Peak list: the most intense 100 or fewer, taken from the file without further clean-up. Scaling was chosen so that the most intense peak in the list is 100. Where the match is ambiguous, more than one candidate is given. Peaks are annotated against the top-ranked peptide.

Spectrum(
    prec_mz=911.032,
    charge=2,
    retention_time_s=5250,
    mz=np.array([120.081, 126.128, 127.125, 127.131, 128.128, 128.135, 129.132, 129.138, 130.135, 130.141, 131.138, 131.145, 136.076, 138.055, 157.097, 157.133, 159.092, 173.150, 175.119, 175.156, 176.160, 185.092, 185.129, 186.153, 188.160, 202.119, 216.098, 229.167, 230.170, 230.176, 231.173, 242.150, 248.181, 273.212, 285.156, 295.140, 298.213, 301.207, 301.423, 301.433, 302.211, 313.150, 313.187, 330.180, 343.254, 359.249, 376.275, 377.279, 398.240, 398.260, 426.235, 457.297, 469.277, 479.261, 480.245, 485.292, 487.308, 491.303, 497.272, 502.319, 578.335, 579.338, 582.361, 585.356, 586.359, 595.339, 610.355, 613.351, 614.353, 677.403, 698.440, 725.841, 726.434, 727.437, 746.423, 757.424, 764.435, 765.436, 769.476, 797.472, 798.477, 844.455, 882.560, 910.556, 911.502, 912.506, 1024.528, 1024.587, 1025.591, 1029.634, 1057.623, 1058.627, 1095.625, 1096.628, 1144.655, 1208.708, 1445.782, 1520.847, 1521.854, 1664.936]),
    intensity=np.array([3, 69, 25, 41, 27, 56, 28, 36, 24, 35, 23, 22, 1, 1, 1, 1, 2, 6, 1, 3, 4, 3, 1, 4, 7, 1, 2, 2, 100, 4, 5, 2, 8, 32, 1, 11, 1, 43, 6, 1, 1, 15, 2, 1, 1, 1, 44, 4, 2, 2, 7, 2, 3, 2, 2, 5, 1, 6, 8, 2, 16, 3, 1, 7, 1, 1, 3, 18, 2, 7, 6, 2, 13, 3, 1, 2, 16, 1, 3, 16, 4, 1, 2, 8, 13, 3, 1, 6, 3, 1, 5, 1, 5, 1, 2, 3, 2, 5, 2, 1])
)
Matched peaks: 376.275 [y1], 491.303 [y2], 578.335 [y3], 677.403 [y4], 764.435 [y5], 1024.587 [y7], 1095.625 [y8], 1208.708 [y9], 1520.847 [y12], 301.207 [b1], 398.260 [b2], 485.292 [b3], 613.351 [b4], 726.434 [b5], 797.472 [b6], 1057.623 [b8], 1144.655 [b9], 1445.782 [b12], 359.249 [y1-NH3], 746.423 [y5-H2O], 595.339 [b4-H2O], 273.212 [a1], 457.297 [a3], 585.356 [a4], 698.440 [a5], 769.476 [a6], 1029.634 [a8], 157.097 [PS-CO internal], 157.133 [LA-CO internal], 185.092 [PS internal], 185.129 [LA internal], 216.098 [SQ internal], 242.150 [QL internal], 295.140 [PSQ-H2O internal], 298.213 [LAL internal], 313.150 [PSQ internal], 313.187 [QLA internal], 426.235 [PSQL internal], 497.272 [PSQLA internal], 610.355 [PSQLAL internal], 120.081 [immonium F], 230.170 [cleaved tag], 126.128 [reporter ion], 127.125 [reporter ion], 127.131 [reporter ion], 128.128 [reporter ion], 128.135 [reporter ion], 129.132 [reporter ion], 129.138 [reporter ion], 130.135 [reporter ion], 130.141 [reporter ion], 131.138 [reporter ion], 131.145 [reporter ion], 231.173 [cleaved tag M+1], 302.211 [b1 M+1], 377.279 [y1 M+1], 579.338 [y3 M+1], 586.359 [a4 M+1], 614.353 [b4 M+1], 727.437 [b5 M+1], 765.436 [y5 M+1], 798.477 [b6 M+1], 1025.591 [y7 M+1], 1058.627 [b8 M+1], 1096.628 [y8 M+1], 1521.854 [y12 M+1]
Top hit: [TMT6plex]-APSQLALFSVSDK[TMT6plex] (0.99)
Modified residues: a TMT 6/10/11-plex tag on the N-terminus and a TMT 6/10/11-plex tag on K13 | Formula: C77[13C]8H139N17[15N]2O24 | Intensity explained: 89% | Backbone bonds with an ion: 11 of 12 | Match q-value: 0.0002 | Neutral mass: 1820.049 Da | Residues whose order the peaks leave open: L7-F8

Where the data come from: The sample was prepared from Mus musculus. Proteins were proteolysed with trypsin. Acquisition: HCD on Q Exactive HF.